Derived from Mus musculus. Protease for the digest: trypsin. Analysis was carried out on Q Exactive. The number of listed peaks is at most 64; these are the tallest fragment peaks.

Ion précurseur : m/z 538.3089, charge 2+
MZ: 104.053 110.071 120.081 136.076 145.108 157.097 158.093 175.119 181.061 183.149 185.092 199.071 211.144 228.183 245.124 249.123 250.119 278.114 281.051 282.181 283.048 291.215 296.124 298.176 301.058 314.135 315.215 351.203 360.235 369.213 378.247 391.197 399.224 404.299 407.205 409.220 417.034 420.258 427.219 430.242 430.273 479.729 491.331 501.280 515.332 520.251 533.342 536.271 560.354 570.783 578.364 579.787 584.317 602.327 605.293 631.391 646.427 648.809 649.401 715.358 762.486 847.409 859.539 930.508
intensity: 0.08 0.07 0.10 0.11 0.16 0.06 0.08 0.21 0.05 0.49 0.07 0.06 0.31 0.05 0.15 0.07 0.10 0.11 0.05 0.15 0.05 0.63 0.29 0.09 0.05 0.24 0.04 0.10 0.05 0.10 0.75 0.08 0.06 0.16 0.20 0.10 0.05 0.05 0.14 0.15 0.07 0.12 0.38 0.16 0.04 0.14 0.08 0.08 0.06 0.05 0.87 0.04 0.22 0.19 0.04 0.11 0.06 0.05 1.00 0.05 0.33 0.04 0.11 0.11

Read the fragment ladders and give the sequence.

The precursor's neutral mass is 1074.603 Da, given m/z 538.3089 and charge 2+.

From the C-terminus, the y series, with water plus one proton (19.018) as its origin:
y1 291.215: +272.197 = K(+144.10)
y2 378.247: +87.032 = S
y3 491.331: +113.084 = L/I
y4 578.364: +87.033 = S
y5 649.401: +71.037 = A
y6 762.486: +113.085 = L/I
y7 859.539: +97.053 = P
Between the last y ion and the whole peptide (MH+): 216.07 = tentatively D + T, or E + S, order unknown

b series, read from the N-terminus, beginning at a proton (1.007):
b ion 314.135: +313.128 = a stretch that the mass alone does not identify
b ion 427.219: +113.084 = L/I

So far the sequence reads (216.07 Da)PLASLSK(itraq4), with masses in place of the unread parts. L stands for leucine or isoleucine, which have the same mass.

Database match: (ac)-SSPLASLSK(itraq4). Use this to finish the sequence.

216.07: (ac)-SS, 216.075 by calculation
The peptide's calculated mass is 1074.604 Da.

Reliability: near certain
Fragment annotation: 291.22 y1, 378.25 y2, 491.33 y3, 578.36 y4, 649.40 y5, 762.49 y6, 859.54 y7, 430.27 y7++, 314.14 b3, 427.22 b4, 360.24 y2-H2O, 560.35 y4-H2O, 631.39 y5-H2O, 199.07 b2-H2O, 296.12 b3-H2O, 399.22 a4, 157.10 internal-SP-CO, 183.15 internal-PL-CO, 185.09 internal-SP, 211.14 internal-PL, 282.18 internal-PLA, 298.18 internal-SPL, 369.21 internal-SPLA, 145.11 intact tag